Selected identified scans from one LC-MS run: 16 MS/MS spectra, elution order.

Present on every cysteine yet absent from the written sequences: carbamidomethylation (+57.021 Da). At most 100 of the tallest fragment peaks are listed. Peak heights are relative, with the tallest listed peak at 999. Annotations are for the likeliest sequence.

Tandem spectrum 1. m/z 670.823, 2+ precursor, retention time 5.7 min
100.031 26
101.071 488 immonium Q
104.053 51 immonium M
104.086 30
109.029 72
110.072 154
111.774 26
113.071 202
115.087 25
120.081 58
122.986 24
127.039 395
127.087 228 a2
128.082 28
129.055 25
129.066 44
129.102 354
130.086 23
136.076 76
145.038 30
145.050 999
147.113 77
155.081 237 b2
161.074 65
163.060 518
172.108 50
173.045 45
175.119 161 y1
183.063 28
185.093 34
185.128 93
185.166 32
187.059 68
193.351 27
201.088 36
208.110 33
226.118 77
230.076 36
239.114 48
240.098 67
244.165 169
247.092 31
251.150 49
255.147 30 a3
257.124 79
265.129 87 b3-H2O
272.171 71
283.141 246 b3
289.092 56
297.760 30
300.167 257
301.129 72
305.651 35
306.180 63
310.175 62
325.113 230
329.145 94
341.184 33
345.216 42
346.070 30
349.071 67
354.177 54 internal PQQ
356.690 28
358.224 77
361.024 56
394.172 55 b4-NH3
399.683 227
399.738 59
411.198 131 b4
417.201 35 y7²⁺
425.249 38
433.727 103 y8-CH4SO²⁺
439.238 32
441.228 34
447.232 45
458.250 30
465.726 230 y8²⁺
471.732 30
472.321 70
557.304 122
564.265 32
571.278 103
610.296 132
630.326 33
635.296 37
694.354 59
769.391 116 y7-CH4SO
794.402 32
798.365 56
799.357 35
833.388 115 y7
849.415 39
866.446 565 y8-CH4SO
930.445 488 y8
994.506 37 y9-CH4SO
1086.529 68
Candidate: GPQQPPASM(+15.99)QQR (confidence 90%)

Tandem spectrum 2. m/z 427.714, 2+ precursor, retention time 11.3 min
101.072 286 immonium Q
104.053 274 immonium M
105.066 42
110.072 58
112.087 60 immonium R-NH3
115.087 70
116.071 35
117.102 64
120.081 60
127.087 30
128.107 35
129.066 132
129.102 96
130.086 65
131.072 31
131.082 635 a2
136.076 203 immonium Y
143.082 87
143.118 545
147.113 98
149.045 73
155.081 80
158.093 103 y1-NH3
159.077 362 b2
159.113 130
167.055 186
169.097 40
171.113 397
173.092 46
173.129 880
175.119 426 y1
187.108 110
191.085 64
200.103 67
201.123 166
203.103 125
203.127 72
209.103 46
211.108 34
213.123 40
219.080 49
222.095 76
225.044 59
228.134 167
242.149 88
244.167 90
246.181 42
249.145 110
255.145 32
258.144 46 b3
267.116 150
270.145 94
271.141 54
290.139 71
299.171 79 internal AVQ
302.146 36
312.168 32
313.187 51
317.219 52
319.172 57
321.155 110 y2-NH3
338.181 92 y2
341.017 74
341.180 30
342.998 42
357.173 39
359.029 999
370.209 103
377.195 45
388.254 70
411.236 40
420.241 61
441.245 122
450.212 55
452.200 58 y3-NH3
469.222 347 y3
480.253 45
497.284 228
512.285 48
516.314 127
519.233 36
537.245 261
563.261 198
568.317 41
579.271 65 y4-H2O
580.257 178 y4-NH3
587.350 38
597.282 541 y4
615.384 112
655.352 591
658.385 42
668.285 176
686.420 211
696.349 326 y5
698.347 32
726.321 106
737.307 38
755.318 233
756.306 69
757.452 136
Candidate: SAVQMYR (confidence 99%)

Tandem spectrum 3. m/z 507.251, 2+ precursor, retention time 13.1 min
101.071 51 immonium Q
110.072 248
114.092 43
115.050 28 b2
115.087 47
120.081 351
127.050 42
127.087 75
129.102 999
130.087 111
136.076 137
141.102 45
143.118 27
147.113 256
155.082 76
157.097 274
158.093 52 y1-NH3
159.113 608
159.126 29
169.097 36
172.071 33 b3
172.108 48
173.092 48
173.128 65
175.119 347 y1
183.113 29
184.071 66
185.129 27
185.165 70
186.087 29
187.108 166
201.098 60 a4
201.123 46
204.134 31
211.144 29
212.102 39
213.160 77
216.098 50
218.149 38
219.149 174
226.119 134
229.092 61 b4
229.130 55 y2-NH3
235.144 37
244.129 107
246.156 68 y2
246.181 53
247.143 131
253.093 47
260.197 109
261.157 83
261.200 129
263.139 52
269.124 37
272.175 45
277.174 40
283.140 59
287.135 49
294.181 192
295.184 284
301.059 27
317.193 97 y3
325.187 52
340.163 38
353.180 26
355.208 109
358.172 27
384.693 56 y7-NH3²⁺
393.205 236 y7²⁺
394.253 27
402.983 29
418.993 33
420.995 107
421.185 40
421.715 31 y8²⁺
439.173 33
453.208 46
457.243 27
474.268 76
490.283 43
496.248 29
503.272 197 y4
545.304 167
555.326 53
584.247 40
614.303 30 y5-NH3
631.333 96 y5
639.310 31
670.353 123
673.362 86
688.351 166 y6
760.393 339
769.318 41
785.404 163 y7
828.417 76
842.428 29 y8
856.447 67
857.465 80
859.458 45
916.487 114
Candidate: GGGGPGQWAAR (confidence 99%)
Looks chimeric with: GVSVDSLHAK, charge 2, m/z 506.78; its peaks: 147.11 (y1) | 157.10 (b2) | 218.15 (y2) | 244.13 (b3) | 355.21 (y3) | 555.33 (y5) | 670.35 (y6) | 856.45 (y8)

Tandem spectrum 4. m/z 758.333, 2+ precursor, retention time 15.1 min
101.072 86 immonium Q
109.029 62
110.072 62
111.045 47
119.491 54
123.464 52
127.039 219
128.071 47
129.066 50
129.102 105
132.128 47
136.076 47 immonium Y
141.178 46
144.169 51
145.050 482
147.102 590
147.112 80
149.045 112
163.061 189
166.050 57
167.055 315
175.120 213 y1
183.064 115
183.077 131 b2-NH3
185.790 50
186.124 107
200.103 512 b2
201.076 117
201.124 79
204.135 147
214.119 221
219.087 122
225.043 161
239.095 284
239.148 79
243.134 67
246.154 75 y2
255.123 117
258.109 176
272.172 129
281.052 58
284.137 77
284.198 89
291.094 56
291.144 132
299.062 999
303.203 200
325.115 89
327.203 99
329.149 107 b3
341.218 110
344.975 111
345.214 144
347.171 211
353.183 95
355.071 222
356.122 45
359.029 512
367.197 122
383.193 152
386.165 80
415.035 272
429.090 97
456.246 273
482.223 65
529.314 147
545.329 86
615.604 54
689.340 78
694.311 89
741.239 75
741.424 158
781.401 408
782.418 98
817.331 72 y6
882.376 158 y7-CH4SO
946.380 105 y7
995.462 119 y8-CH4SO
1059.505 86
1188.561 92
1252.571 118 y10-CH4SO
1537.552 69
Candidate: AQEQLENM(+15.99)M(+15.99)YAR (confidence 90%)

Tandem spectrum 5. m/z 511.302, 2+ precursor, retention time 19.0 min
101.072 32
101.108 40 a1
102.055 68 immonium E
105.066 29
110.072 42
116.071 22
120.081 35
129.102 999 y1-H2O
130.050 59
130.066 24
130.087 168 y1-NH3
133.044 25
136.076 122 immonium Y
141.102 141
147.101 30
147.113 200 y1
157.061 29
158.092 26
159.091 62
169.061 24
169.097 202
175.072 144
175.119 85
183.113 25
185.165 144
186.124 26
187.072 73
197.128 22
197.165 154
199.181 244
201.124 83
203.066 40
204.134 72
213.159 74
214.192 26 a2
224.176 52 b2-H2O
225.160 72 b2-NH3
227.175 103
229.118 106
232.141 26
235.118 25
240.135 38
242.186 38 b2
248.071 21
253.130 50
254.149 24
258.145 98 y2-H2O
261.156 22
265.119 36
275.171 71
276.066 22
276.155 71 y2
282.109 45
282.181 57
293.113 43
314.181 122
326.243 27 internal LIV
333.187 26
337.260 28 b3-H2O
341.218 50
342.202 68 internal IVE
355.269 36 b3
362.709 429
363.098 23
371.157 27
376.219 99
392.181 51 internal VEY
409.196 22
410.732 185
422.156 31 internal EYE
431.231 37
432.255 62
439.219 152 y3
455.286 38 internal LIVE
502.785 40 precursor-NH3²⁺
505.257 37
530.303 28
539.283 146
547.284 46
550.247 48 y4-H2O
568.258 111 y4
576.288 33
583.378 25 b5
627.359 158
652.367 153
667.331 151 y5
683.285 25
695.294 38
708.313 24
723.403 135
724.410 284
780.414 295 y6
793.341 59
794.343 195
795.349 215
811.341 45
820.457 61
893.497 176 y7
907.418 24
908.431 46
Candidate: KLIVEYEK (confidence 99%)
Looks chimeric with: ILSCDVTGR, charge 2, m/z 510.76; its peaks: 175.12 (y1) | 227.18 (b2) | 232.14 (y2) | 333.19 (y3) | 432.26 (y4) | 547.28 (y5) | 794.34 (y7)

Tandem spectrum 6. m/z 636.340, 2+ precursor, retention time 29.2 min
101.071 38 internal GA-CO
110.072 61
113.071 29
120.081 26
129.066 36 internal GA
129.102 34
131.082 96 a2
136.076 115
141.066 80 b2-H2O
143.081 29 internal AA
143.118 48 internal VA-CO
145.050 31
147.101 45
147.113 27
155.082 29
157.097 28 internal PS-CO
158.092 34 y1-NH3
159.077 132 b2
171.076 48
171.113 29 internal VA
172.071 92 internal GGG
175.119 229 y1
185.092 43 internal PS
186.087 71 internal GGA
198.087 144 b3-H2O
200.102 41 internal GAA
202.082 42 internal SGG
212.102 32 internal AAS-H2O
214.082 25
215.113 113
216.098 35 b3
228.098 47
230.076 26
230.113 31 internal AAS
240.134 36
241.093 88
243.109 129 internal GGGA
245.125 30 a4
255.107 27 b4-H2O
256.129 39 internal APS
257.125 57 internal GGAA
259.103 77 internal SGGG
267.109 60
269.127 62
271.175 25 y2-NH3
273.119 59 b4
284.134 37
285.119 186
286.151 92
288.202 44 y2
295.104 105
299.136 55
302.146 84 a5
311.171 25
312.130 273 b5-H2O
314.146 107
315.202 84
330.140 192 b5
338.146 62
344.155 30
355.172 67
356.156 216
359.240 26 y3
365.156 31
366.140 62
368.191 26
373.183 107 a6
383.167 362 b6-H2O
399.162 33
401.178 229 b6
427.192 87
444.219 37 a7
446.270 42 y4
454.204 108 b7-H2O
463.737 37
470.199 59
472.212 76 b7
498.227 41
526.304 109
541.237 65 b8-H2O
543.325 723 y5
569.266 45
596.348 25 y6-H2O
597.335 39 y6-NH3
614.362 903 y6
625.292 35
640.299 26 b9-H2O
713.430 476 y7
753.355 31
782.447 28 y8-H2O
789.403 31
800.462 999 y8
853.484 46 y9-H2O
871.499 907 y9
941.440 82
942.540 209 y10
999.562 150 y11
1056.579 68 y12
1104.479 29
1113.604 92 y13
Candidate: ASGGGAASVAPSALR (confidence 99%)

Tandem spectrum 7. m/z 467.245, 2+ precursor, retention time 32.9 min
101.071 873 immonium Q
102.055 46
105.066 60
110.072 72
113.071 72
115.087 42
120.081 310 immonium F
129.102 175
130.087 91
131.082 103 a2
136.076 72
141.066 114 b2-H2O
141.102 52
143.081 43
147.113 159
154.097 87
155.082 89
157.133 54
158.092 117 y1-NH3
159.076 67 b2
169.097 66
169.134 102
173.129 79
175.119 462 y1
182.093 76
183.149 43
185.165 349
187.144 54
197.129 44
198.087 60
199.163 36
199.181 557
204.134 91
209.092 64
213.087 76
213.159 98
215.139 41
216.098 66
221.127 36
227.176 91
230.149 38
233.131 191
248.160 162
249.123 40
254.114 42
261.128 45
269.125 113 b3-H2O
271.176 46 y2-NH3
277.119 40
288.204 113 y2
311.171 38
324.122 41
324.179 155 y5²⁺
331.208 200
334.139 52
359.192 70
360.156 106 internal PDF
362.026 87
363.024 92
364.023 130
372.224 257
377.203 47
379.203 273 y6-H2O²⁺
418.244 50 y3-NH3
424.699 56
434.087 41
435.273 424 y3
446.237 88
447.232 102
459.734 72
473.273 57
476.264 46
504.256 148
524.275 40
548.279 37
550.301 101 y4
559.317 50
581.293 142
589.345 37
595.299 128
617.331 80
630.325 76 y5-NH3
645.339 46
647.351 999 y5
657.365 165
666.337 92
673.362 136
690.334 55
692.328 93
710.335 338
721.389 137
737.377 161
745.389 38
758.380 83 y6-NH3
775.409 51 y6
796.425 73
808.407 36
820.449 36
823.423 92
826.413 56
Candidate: ASQPDFLR (confidence 99%)

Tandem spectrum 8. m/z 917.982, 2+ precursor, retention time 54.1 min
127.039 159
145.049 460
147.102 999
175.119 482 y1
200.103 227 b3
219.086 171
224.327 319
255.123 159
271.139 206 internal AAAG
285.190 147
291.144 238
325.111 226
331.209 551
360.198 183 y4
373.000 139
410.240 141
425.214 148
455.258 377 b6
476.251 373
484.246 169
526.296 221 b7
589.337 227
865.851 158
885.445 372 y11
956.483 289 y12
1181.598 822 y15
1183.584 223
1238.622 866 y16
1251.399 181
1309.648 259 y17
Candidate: GAALAAAAGPGAAPAAGSAAAGGR (confidence 90%)

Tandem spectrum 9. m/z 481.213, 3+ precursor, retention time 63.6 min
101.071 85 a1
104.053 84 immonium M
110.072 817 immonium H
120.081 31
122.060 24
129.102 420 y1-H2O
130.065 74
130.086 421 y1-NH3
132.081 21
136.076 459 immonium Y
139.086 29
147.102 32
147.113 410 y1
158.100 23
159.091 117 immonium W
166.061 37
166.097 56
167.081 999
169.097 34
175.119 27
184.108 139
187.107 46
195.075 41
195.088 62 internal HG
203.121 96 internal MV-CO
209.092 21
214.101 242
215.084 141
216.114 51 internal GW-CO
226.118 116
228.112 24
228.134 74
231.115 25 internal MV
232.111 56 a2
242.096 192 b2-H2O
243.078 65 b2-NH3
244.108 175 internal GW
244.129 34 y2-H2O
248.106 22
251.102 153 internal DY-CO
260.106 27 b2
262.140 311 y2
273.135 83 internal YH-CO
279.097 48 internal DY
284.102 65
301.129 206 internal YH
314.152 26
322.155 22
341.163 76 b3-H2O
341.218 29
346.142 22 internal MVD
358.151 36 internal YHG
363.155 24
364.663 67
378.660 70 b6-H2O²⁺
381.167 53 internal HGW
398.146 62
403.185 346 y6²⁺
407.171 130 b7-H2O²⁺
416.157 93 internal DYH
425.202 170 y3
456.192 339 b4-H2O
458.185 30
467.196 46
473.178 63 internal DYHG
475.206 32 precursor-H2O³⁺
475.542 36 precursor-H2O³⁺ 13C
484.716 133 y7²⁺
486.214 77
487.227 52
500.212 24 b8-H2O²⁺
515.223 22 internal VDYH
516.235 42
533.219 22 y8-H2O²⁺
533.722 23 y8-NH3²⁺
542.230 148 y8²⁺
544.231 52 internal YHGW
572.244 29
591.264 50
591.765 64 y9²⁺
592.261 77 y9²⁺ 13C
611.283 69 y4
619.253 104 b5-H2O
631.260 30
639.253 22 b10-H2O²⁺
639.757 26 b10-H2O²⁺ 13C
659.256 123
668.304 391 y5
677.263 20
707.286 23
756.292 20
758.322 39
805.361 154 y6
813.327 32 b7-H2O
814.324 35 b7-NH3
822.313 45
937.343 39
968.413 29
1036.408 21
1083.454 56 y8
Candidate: QMVDYHGWYDK (confidence 99%)

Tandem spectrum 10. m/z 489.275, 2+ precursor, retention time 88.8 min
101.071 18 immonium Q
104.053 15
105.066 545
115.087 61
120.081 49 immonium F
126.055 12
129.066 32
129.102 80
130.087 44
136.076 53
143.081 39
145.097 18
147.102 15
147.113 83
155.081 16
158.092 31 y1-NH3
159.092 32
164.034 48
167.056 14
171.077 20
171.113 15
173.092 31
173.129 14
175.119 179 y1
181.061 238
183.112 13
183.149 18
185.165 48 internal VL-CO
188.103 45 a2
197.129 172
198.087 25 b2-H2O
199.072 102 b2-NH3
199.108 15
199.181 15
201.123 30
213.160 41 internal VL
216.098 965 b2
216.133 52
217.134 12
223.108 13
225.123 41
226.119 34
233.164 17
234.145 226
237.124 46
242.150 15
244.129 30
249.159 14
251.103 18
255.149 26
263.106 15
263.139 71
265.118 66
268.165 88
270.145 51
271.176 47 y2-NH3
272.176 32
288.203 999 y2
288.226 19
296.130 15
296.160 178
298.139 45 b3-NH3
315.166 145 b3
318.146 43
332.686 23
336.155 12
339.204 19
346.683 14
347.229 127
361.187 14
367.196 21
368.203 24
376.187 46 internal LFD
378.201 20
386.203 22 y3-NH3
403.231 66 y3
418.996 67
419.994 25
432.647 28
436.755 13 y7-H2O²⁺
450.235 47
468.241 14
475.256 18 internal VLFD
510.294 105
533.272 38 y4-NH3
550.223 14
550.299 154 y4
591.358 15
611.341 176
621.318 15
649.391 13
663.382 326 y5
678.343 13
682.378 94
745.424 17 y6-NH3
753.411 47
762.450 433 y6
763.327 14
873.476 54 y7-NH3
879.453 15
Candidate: SQVLFDLR (confidence 99%)

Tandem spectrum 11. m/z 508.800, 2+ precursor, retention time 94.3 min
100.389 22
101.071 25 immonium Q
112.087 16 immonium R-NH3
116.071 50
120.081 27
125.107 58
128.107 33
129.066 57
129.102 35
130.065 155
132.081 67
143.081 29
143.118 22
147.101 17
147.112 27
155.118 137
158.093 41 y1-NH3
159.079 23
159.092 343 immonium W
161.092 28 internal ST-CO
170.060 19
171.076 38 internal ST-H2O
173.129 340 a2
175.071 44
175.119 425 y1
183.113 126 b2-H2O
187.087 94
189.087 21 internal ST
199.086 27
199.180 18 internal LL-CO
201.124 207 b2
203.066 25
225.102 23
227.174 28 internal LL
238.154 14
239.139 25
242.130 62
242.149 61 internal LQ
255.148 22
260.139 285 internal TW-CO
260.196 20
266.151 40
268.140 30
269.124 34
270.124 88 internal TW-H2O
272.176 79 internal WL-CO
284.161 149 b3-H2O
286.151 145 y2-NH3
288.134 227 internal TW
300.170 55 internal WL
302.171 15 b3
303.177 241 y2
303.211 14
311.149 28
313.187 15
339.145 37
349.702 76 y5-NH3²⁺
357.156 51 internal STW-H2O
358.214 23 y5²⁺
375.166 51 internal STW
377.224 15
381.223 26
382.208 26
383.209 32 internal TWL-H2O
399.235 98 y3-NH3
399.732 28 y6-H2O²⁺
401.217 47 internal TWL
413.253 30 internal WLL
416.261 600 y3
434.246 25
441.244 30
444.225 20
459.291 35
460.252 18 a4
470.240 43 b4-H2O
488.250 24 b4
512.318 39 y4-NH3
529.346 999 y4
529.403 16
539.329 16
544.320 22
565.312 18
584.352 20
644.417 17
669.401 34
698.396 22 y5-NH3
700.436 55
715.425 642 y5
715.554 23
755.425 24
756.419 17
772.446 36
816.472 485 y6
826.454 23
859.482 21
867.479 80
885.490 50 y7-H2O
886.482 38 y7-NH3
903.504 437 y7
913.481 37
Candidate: LSTWLLQR (confidence 99%)

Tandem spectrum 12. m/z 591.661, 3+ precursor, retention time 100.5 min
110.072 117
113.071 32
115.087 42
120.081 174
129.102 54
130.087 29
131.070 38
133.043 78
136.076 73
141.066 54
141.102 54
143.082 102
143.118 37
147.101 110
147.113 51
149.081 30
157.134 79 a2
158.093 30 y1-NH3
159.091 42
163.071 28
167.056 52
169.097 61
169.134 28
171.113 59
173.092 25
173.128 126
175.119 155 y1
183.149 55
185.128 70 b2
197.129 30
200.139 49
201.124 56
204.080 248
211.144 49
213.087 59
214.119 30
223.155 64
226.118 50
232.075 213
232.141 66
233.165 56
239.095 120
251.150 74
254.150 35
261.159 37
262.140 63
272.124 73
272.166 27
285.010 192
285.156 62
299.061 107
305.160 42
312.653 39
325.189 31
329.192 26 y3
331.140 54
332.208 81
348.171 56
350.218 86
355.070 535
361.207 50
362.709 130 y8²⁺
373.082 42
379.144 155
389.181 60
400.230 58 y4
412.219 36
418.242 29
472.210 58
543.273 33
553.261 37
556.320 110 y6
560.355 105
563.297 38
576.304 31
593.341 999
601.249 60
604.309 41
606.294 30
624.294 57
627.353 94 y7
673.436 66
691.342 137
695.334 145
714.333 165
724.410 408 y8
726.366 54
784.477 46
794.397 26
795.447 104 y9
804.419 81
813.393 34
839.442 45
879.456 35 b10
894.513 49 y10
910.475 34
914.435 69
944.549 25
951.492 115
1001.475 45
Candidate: LAPDPATAAAVAPAGVAGPR (confidence 90%)

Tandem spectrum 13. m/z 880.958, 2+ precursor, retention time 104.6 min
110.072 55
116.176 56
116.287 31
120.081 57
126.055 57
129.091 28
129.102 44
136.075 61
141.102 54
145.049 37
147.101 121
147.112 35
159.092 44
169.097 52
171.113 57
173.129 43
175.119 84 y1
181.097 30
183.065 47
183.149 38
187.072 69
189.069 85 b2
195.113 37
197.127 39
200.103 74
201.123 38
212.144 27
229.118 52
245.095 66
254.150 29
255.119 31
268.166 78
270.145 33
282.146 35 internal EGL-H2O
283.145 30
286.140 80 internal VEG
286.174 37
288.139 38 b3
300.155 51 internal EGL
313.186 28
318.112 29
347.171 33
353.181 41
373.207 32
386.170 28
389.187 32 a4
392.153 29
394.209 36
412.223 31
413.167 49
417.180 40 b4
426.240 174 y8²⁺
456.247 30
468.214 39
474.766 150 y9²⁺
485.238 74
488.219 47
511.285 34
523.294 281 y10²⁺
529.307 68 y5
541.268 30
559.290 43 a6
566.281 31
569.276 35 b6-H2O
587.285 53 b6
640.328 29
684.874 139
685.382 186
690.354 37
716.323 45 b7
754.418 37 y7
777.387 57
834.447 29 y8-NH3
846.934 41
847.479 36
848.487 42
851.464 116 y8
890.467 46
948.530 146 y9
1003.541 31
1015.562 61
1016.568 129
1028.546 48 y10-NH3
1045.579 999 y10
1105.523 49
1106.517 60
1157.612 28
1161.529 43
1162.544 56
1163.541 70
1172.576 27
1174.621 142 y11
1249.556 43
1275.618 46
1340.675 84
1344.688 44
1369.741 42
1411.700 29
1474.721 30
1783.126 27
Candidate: GMVEGLEPPPPQPSGLR (confidence 99%)

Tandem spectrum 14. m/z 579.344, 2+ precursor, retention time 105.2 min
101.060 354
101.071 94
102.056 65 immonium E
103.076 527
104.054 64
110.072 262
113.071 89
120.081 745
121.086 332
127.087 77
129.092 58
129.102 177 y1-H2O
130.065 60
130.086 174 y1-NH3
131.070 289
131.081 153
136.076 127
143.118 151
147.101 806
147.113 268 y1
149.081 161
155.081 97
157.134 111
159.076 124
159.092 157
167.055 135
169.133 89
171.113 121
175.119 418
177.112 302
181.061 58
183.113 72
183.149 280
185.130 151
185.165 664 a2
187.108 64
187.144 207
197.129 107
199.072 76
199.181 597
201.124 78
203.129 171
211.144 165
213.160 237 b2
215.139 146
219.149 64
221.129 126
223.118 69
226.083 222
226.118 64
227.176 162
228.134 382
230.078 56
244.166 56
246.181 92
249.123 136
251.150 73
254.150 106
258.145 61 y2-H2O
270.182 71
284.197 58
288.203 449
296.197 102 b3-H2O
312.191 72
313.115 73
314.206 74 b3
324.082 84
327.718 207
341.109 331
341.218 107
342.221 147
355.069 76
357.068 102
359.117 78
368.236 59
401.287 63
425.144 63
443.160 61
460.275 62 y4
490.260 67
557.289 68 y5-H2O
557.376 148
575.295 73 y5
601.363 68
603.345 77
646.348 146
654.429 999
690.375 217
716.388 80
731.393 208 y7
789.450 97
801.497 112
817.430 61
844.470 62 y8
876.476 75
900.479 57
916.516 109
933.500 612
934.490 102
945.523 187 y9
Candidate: VITLGVDLAEK (confidence 90%)
Looks chimeric with: LIGSVSISDLR, charge 2, m/z 580.34; its peaks: 175.12 (y1) | 227.18 (b2) | 284.20 (b3) | 288.20 (y2) | 490.26 (y4) | 603.35 (y5) | 690.38 (y6) | 876.48 (y8) | 933.50 (y9)

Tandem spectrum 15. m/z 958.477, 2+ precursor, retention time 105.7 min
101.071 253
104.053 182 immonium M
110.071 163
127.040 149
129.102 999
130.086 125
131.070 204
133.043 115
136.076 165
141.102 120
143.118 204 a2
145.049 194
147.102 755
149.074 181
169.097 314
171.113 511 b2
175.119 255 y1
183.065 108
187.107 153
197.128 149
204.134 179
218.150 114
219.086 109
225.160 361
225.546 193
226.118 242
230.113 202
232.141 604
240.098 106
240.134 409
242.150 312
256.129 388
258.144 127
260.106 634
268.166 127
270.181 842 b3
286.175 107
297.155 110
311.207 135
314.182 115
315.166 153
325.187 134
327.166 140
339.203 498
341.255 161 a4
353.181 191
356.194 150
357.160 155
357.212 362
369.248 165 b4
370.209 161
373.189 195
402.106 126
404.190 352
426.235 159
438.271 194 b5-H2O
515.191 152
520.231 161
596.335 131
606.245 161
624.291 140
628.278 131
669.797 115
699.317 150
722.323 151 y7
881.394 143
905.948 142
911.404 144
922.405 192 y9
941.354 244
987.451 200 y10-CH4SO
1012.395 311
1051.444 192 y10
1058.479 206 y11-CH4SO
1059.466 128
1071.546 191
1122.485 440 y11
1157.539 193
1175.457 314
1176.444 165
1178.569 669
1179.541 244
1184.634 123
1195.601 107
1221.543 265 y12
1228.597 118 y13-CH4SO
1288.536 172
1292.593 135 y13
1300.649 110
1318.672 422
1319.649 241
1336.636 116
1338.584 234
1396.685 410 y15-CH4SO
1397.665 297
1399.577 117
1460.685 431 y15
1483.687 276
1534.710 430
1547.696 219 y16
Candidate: VAVVSPAAVAEAEAM(+15.99)GNASR (confidence 90%)

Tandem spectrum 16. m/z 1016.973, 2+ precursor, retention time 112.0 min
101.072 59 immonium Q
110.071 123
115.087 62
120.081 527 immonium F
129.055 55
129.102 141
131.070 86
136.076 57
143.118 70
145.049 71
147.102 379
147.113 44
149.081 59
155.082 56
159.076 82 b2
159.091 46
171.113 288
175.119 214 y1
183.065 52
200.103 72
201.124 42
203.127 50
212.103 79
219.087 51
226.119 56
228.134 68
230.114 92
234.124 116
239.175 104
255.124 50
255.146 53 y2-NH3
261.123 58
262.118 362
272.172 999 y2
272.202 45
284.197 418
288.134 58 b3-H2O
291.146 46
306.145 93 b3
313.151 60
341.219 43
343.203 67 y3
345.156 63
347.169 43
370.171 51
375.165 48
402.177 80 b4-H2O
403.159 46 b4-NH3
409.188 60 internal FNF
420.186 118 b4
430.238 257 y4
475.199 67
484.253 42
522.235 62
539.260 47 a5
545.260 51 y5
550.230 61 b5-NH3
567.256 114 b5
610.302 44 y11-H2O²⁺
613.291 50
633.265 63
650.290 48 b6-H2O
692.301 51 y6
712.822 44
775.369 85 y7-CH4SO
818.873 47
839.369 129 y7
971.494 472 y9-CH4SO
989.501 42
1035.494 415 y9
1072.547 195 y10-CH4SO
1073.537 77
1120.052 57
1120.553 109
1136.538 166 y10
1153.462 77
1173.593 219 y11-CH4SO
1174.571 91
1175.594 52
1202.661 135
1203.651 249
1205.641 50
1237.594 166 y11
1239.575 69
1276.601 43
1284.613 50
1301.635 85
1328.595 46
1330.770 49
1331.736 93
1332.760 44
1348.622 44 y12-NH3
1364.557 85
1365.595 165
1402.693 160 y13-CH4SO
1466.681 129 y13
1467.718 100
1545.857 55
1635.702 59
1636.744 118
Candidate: SAFNFTQTTPVFM(+15.99)DSAPR (confidence 99%)

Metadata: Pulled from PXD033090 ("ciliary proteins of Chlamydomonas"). This one is from Chlamydomonas reinhardtii. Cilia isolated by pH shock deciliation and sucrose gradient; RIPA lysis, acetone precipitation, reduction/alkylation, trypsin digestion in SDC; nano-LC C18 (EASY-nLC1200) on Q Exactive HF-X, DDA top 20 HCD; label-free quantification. Sample details: strain: 21gr (CC-1690, mt+); genotype: wild type; material: cilia. The enzyme used for digestion was trypsin. MS2 fragmentation method: HCD.